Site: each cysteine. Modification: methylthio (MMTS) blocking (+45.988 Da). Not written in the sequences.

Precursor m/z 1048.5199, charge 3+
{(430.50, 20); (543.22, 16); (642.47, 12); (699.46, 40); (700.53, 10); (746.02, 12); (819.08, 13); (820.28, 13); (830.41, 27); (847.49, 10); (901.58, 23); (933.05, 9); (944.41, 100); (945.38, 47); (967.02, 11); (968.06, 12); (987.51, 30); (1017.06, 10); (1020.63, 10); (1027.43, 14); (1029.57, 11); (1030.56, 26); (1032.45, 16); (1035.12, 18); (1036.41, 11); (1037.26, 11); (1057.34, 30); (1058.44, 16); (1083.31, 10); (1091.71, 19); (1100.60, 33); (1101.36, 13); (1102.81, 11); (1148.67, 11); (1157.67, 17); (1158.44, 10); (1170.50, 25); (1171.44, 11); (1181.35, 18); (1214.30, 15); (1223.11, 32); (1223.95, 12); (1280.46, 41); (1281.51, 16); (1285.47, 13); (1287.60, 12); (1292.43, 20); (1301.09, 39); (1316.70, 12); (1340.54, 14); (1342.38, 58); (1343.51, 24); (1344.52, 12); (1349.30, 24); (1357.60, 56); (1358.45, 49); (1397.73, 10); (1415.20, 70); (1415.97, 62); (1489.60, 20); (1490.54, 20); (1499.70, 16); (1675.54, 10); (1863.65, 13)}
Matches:
* VKEGVGNYGYNVSTGEFGDLINMGVLDPAK | 99%
Formula: C139H215N35O46S
Theoretical neutral mass: 3142.5281 Da
Precursor error: +3.1 ppm
Explained intensity: 65%
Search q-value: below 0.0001
Source protein: Chaperonin GroEL (A0A7S5LJV6)
Position in protein: 469-498
Taxon: Bemisia tabaci
What each peak is:
{(430.50, 20) [unassigned]; (543.22, 16) [y5]; (642.47, 12) [y6]; (699.46, 40) [y7]; (700.53, 10) [y7 13C]; (746.02, 12) [unassigned]; (819.08, 13) [unassigned]; (820.28, 13) [unassigned]; (830.41, 27) [y8]; (847.49, 10) [unassigned]; (901.58, 23) [b17(2+)]; (933.05, 9) [unassigned]; (944.41, 100) [y9]; (945.38, 47) [y9 13C]; (967.02, 11) [unassigned]; (968.06, 12) [unassigned]; (987.51, 30) [b19(2+)]; (1017.06, 10) [unassigned]; (1020.63, 10) [unassigned]; (1027.43, 14) [unassigned]; (1029.57, 11) [unassigned]; (1030.56, 26) [unassigned]; (1032.45, 16) [unassigned]; (1035.12, 18) [b20-18(2+)]; (1036.41, 11) [unassigned]; (1037.26, 11) [unassigned]; (1057.34, 30) [y10]; (1058.44, 16) [y10 13C]; (1083.31, 10) [unassigned]; (1091.71, 19) [unassigned]; (1100.60, 33) [b21(2+)]; (1101.36, 13) [unassigned]; (1102.81, 11) [unassigned]; (1148.67, 11) [b22-18(2+) or y22(2+)]; (1157.67, 17) [b22(2+)]; (1158.44, 10) [unassigned]; (1170.50, 25) [y11]; (1171.44, 11) [y11 13C]; (1181.35, 18) [b11]; (1214.30, 15) [unassigned]; (1223.11, 32) [b23(2+)]; (1223.95, 12) [unassigned]; (1280.46, 41) [b12]; (1281.51, 16) [b12 13C]; (1285.47, 13) [y12]; (1287.60, 12) [y24(2+)]; (1292.43, 20) [unassigned]; (1301.09, 39) [b25(2+)]; (1316.70, 12) [unassigned]; (1340.54, 14) [unassigned]; (1342.38, 58) [y13]; (1343.51, 24) [y13 13C]; (1344.52, 12) [unassigned]; (1349.30, 24) [unassigned]; (1357.60, 56) [b26(2+)]; (1358.45, 49) [unassigned]; (1397.73, 10) [unassigned]; (1415.20, 70) [b27(2+)]; (1415.97, 62) [unassigned]; (1489.60, 20) [y14]; (1490.54, 20) [y14 13C]; (1499.70, 16) [b29(2+)]; (1675.54, 10) [y16]; (1863.65, 13) [y18]}

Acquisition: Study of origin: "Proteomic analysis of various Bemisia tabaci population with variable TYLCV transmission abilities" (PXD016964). The sample under study is from Bemisia tabaci. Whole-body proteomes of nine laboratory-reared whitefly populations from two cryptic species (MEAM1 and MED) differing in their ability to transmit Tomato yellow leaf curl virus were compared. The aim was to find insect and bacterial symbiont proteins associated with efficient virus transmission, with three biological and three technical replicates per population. Recorded for this sample: material: whole adult insects; medium: cotton seedlings. Peptides were generated by digestion with trypsin. The mass spectrometer used for acquisition was LTQ Orbitrap Velos. Low-resolution MS/MS; allow 0.5 m/z on fragment masses.